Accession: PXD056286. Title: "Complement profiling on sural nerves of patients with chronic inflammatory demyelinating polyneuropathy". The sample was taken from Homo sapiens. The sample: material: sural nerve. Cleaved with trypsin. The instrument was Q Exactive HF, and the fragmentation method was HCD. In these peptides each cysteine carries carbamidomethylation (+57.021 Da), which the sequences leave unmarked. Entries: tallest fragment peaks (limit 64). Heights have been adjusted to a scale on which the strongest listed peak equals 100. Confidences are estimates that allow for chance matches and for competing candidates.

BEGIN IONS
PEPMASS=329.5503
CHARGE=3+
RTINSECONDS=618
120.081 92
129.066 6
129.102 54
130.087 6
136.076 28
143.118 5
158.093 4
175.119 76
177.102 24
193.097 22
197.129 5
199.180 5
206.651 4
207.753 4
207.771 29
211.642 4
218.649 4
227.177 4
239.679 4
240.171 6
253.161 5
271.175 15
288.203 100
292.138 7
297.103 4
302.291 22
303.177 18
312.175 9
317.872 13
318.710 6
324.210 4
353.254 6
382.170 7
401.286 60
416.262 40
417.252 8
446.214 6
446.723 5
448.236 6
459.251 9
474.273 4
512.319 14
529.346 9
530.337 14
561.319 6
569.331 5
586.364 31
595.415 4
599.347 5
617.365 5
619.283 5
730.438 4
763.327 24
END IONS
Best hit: KKLSELLR
Probability correct: 99%
Chemical formula: C44H83N13O12
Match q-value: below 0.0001
Protein: Heat shock protein HSP 90-alpha (HSP90AA1, P07900)
Protein positions: 457-464
Order taken from the database: none
Marked peaks: 175.119 -> y1, 288.203 -> y2, 401.286 -> y3, 530.337 -> y4, 617.365 -> y5, 730.438 -> y6, 129.102 -> b2 2+, 586.364 -> b5, 158.093 -> y1-NH3, 271.175 -> y2-NH3, 512.319 -> y4-H2O, 599.347 -> y5-H2O, 240.171 -> b2-NH3, 353.254 -> b3-NH3, 569.331 -> b5-NH3, 199.180 -> int(LL-CO), 227.177 -> int(LL)